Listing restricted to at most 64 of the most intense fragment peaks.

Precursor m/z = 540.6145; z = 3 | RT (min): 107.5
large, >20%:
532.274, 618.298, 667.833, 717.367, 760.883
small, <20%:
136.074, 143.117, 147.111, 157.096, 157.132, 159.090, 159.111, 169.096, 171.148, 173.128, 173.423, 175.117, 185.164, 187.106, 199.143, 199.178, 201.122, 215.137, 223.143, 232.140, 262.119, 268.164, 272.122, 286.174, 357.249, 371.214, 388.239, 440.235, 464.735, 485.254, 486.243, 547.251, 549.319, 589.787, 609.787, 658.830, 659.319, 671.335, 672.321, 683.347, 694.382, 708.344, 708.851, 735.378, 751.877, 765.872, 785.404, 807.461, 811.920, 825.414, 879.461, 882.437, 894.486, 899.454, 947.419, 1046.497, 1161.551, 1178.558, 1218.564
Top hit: VSVVGDFNLWDGRR [near certain]
Modified residues: none
Formula: C72H110N22O21
Theoretical neutral mass: 1618.8216 Da
Precursor mass error: +0.1 ppm
Share of listed intensity explained: 92%
Bond coverage: 8 of 13
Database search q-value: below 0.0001
Neutral mass: 1618.822 Da
Order not fixed by the main ion series: F7-D11, G12-R13
Peaks accounted for: y11^2 (667.83), y10^2 (618.30), y13^2 (760.88), y12^2 (717.37), y8^2 (532.27), b3-H2O (268.16), a2 (159.11), b2 (187.11), y3 (388.24), internal VV-CO (171.15), y1 (175.12), y13-H2O^2 (751.88), y9^2 (589.79), y5-NH3 (672.32), y11-NH3^2 (659.32), b3 (286.17), b2-H2O (169.10), y10-NH3^2 (609.79), y6-NH3 (785.40), y4-NH3 (486.24), y10-NH3 (1218.56), internal VV (199.14), y11-H2O^2 (658.83), y7-NH3 (899.45), immonium W (159.09), y12-NH3^2 (708.85), y4-H2O (485.25), internal FN (262.12), y3-NH3 (371.21), y9 (1178.56), y9-NH3 (1161.55), y5-H2O (671.34), internal VGD (272.12), internal VG (157.10)

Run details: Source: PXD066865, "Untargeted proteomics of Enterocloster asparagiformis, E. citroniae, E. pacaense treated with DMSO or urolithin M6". Sample details: material: cell lysate; treatment: vehicle (DMSO); time: 4 h. The proteins underwent trypsin digestion. Run on Orbitrap Fusion.